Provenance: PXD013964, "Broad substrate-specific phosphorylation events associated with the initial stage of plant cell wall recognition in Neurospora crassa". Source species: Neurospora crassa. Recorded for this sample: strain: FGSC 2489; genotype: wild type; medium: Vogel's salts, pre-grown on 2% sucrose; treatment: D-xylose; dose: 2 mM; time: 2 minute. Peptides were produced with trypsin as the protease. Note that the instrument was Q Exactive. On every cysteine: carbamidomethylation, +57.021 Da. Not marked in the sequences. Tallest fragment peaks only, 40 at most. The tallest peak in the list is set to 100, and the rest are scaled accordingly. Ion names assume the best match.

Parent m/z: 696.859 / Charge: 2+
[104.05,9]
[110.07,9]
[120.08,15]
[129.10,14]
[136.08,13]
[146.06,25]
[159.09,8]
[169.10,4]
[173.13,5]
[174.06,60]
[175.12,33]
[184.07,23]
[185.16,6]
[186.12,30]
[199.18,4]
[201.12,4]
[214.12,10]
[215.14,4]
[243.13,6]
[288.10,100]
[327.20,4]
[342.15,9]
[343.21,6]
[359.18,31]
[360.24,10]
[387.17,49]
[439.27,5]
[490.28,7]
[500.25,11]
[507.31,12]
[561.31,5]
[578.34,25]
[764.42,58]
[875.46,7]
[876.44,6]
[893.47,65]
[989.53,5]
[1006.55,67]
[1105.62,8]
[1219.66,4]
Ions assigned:
- y1 +R, 175.12
- y3 +GK, 360.24
- y4 +F, 507.31
- y5 +A, 578.34
- y6 +W, 764.42
- y7 +E, 893.47
- y8 +L, 1006.55
- y9 +V, 1105.62
- y10 +N, 1219.66
- b1 +(ac)-M, 174.06
- b2 +N, 288.10
- b3 +V, 387.17
- b4 +L, 500.25
- y3-NH3, 343.21
- y4-NH3, 490.28
- y5-NH3, 561.31
- y7-H2O, 875.46
- y7-NH3, 876.44
- y8-NH3, 989.53
- a1, 146.06
- a3, 359.18
- internal-GK, 186.12
- internal-NV, 214.12
- internal-LE-CO, 215.14
- internal-LE, 243.13
- internal-NVL, 327.20
- M immonium, 104.05
- F immonium, 120.08
- W immonium, 159.09
Proposed peptides:
* (ac)-MNVLEWAFGKR - high
Calculated monoisotopic mass: 1391.7020 Da
Share of listed intensity explained: 87%
Backbone bonds with an ion: 9 of 10
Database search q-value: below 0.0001
Protein: SNF7 family protein (NCU00435, Q7RXS4)
Residues the ladder does not order: G9-K10